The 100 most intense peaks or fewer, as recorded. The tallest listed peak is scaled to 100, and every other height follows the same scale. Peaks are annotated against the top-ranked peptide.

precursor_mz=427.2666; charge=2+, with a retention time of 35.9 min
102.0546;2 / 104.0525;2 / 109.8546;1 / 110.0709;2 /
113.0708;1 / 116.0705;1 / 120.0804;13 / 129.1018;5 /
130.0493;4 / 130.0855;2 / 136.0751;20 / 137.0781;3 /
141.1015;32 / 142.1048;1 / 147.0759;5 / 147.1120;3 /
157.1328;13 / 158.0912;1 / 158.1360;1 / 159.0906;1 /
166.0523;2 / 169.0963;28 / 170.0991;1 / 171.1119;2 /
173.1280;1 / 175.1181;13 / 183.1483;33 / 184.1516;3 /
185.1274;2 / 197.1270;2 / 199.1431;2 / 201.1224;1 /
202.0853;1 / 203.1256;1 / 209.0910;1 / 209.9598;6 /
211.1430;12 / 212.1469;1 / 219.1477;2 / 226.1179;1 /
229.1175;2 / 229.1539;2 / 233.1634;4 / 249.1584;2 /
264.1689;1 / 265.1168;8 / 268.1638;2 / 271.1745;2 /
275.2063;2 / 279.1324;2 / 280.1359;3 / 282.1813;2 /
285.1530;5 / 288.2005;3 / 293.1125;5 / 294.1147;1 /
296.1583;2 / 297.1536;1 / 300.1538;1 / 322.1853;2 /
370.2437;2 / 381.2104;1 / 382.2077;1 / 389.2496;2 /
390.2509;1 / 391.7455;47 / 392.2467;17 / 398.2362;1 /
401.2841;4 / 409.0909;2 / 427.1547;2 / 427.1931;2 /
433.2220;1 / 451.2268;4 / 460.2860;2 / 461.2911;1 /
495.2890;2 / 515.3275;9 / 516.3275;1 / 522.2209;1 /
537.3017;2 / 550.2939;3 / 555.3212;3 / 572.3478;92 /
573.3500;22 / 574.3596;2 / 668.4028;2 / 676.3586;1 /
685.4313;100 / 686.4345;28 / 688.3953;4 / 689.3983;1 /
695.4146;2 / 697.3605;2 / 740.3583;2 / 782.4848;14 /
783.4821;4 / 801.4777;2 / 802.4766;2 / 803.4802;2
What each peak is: 141.1015 a2 | 142.1048 a2 13C | 158.0912 y1-17 | 169.0963 b2 | 170.0991 b2 13C | 171.1119 internal-LG | 175.1181 y1 | 183.1483 internal-PL-28 | 184.1516 internal-PL-28 13C | 211.1430 internal-PL | 212.1469 internal-PL 13C | 264.1689 b3-18 | 268.1638 internal-PLG | 271.1745 y2-17 | 282.1813 b3 | 285.1530 internal-LGN | 288.2005 y2 | 382.2077 internal-PLGN | 391.7455 y7(2+) | 392.2467 y7(2+) 13C | 398.2362 internal-LGNL | 401.2841 y3 | 495.2890 internal-PLGNL | 515.3275 y4 | 516.3275 y4 13C | 555.3212 y5-17 | 572.3478 y5 | 573.3500 y5 13C | 668.4028 y6-17 | 685.4313 y6 | 686.4345 y6 13C | 782.4848 y7 | 783.4821 y7 13C
Proposed sequence: APLGNLIR
Match confidence: high, 99%
Mods: none | Share of listed intensity explained: 72% | Protein: ZP domain-containing protein-like isoform X1 (LOC116301747, A0A6P8IIX6) | Position in protein: 64-71 | Measured neutral mass: 852.519 Da

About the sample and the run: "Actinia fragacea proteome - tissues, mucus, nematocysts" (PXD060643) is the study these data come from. The analysed material came from Actinia fragacea. Experimental condition: extract: SDT buffer protein extract, trypsin digest. The protease used was trypsin. Mass spectrometer: Q Exactive HF.